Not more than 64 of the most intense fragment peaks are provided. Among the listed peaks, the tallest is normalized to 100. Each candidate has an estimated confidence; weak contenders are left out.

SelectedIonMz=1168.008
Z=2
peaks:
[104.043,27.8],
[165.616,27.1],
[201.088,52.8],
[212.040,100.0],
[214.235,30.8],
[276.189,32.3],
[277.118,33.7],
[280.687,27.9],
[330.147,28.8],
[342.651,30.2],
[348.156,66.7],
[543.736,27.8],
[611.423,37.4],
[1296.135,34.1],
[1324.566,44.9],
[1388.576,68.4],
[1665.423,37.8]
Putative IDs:
1. EFAEVSGNLPDEQEM(+15.99)SFFDK	60%
Peak identities:
277.118 → b_2
330.147 → b_3-H2O
348.156 → b_3
1324.566 → y_11-CH4SO
1388.576 → y_11

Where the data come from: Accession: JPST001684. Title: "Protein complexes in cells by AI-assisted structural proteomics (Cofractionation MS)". The sample originates from Bacillus subtilis subsp. subtilis str. 168. The sample: strain: 168. Digestion: trypsin. The experiment used Q Exactive as its mass spectrometer.